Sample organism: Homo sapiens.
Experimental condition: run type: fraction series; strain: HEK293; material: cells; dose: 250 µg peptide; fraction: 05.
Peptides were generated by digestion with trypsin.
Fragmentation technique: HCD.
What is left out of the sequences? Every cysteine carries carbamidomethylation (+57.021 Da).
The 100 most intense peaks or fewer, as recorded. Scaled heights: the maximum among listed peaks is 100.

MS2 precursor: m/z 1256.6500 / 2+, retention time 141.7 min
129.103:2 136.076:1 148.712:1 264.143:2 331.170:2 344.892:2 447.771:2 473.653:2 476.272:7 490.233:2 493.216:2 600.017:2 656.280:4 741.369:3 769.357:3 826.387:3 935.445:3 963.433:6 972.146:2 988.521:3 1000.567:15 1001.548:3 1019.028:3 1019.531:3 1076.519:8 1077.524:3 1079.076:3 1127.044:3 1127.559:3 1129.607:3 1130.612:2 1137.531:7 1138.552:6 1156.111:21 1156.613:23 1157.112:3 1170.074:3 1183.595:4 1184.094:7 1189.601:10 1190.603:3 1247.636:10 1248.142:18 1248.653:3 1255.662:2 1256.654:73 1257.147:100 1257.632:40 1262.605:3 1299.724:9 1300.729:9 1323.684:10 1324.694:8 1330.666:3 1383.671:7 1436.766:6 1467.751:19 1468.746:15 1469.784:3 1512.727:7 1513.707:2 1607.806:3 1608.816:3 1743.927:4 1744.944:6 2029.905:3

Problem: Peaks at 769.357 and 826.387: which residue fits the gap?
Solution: Delta = 57.030; match: glycine (G) (residue mass 57.021).

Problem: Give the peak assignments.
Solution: 129.103 = y_1-H2O, 136.076 = imm Y, 476.272 = y_4, 493.216 = b_5, 656.280 = b_6, 741.369 = a_7, 769.357 = b_7, 826.387 = b_8, 935.445 = a_9, 963.433 = b_9, 1000.567 = y_10, 1001.548 = y_19-H2O++, 1019.028 = b_20++, 1019.531 = b_20++ 13C, 1076.519 = b_10, 1077.524 = b_10 13C, 1079.076 = y_20++, 1127.044 = b_22++, 1129.607 = y_11, 1130.612 = y_11 13C, 1156.111 = y_22++, 1156.613 = y_22++ 13C, 1157.112 = y_22++ 13C2, 1183.595 = b_23++, 1184.094 = b_23++ 13C, 1189.601 = b_11, 1190.603 = b_11 13C, 1247.636 = prec-H2O++, 1248.142 = prec-NH3++, 1248.653 = prec-NH3++ 13C, 1256.654 = prec++, 1257.147 = prec++ 13C, 1323.684 = y_13, 1324.694 = y_13 13C, 1383.671 = b_13, 1436.766 = y_14, 1512.727 = b_14, 1743.927 = y_17, 1744.944 = y_17 13C

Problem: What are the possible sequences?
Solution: SNPGHYLGHLIGHEGPGSLLSELK 0.99

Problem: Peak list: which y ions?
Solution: y4, y10, y11, y13, y14, y17, y20 and y22.

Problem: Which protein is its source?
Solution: Insulin-degrading enzyme (IDE, P14735), residues 328 to 351.

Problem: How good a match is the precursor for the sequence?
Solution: By calculation the m/z is 1256.6508, which means an error of -0.6 ppm.

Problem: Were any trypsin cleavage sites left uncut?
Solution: There are none.